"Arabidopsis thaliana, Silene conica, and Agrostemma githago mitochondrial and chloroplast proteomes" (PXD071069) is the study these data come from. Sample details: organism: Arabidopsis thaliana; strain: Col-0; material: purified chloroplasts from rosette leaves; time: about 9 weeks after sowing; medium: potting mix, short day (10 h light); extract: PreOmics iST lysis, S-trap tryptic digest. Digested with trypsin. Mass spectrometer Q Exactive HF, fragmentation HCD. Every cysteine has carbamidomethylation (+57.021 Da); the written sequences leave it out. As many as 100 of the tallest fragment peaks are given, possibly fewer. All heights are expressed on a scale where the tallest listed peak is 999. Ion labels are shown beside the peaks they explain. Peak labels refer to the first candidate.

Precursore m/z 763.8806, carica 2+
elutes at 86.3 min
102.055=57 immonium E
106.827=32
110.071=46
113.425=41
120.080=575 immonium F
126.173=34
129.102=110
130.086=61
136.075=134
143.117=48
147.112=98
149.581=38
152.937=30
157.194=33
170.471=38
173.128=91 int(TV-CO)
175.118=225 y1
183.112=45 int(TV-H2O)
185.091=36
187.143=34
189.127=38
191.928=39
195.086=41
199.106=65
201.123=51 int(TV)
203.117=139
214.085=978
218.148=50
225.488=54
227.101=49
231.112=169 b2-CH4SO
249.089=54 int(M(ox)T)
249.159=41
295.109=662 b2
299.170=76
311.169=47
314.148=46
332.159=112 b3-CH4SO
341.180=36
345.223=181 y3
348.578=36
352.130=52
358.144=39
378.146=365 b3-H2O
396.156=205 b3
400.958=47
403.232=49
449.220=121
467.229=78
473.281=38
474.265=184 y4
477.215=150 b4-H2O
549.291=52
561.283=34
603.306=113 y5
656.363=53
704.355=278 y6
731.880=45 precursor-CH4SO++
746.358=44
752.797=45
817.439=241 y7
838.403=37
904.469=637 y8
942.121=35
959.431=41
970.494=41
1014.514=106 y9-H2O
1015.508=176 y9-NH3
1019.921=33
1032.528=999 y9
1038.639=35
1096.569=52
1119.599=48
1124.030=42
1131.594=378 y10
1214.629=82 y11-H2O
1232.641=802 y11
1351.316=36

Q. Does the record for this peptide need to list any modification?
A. Yes (oxidation on M2).

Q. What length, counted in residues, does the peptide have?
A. 13 residues.

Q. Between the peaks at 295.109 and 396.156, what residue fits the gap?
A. Measured gap 101.047 versus residue mass 101.048: a match to threonine (T).

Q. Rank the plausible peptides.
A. FM(ox)TVQSLTEEGLR (confidence 99%)